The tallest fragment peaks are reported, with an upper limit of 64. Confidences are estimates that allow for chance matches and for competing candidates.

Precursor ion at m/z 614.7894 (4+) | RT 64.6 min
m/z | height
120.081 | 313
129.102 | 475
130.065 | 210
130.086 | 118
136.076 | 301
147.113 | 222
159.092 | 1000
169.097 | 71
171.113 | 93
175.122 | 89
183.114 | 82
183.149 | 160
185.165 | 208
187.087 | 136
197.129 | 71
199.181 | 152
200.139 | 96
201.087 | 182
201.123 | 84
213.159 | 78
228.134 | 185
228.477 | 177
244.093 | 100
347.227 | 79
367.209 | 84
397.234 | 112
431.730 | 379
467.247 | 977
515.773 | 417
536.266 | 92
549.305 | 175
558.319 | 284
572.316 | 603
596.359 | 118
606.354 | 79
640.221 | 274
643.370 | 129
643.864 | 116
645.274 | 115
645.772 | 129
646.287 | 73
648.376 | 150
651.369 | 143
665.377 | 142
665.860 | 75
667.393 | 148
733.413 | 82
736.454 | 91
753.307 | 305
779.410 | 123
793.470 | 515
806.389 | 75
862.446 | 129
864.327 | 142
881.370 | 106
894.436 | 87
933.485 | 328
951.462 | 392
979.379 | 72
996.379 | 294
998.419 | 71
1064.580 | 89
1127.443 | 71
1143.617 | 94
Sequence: RTPLQHEAPLWMDQLCT[Dehydrated]GCM[Oxidation]K, moderate, 80% / something else, very weak, 20%
Assignments:
  147.113 y1
  640.221 y6
  753.307 y7
  881.370 y8
  996.379 y9
  1127.443 y10
  596.359 b5
  733.413 b6
  367.209 b6^2
  862.446 b7
  431.730 b7^2
  933.485 b8
  467.247 b8^2
  515.773 b9^2
  1143.617 b10
  572.316 b10^2
  129.102 y1-18
  130.086 y1-17
  864.327 y8-17
  979.379 y9-17
  951.462 b16-18^2
  169.097 int(AP)
  201.087 int(EA)
  244.093 int(DQ)
  159.092 imm(W)

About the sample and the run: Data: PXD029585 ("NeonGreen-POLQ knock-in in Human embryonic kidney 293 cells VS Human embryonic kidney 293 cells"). The sample was obtained from Homo sapiens. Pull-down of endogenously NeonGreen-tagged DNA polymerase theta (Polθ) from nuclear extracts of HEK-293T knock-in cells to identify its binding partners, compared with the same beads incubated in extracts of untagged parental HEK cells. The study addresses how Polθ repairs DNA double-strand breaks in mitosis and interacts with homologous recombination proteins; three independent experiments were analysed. Sample details: strain: HEK-293T; material: nuclear extract; extract: mNeonGreen-Trap immunoprecipitation. Digestion enzyme: trypsin. Acquisition: HCD on Orbitrap Exploris 480.